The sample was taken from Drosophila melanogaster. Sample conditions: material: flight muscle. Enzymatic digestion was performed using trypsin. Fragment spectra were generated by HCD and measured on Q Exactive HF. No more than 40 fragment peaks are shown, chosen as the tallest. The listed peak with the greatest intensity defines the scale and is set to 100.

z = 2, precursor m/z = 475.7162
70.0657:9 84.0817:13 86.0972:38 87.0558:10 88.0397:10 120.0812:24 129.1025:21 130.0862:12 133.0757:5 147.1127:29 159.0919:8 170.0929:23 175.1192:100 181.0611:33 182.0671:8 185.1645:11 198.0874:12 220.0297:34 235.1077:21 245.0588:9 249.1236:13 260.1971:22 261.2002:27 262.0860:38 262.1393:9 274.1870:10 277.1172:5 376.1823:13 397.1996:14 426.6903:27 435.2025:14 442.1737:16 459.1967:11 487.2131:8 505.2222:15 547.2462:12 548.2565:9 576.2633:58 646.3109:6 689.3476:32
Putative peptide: NM(+15.99)LAENDK - 0.99
Error: +0.4 ppm
Explained intensity: 42%
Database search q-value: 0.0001
Observed mass: 949.418 Da
Stretches of unproven order: N1-M2
Peaks accounted for: 84.0817 immonium K-NH3; 86.0972 immonium L/I; 87.0558 a(1); 88.0397 immonium D; 129.1025 y(1)-H2O; 130.0862 y(1)-NH3; 147.1127 y(1); 198.0874 b(2)-CH4SO; 245.0588 b(2)-NH3; 262.0860 b(2); 262.1393 y(2); 376.1823 y(3); 487.2131 y(4)-H2O; 505.2222 y(4); 576.2633 y(5); 689.3476 y(6)